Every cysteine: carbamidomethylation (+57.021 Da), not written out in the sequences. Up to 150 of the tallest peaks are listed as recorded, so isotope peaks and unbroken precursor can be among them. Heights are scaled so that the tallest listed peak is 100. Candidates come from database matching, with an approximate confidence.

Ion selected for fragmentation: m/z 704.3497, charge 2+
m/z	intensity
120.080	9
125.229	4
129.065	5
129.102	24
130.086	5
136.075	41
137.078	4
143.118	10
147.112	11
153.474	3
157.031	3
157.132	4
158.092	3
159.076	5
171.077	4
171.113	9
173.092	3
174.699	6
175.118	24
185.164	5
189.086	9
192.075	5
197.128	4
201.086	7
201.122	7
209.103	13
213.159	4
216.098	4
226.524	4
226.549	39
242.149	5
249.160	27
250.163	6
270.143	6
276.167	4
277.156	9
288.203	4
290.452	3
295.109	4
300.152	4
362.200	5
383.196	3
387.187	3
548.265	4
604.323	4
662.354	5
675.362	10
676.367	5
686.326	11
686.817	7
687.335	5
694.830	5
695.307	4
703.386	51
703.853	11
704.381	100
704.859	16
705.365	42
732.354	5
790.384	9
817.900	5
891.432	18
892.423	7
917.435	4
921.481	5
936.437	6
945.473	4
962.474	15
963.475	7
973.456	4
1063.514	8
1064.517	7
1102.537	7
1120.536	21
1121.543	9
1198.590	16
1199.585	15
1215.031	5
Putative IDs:
#1 STVGTATDANAMLR (very strong)
Modifications: none | Chemical formula: C56H98N18O22S | Theoretical neutral mass: 1406.6824 Da | Precursor error: +1.8 ppm | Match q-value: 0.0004
Ion assignments: 158.092 = y1-NH3+, 171.077 = b2-H2O+, 175.118 = y1+, 189.086 = b2+, 270.143 = b3-H2O+, 288.203 = y2+, 387.187 = y7-NH3++, 604.323 = y5+, 675.362 = y6+, 676.367 = y6+ iso1, 790.384 = y7+, 891.432 = y8+, 962.474 = y9+, 963.475 = y9+ iso1, 1063.514 = y10+, 1064.517 = y10+ iso1, 1102.537 = y11-H2O+, 1120.536 = y11+, 1121.543 = y11+ iso1

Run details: The protease used was trypsin. MS used: Orbitrap Exploris 480.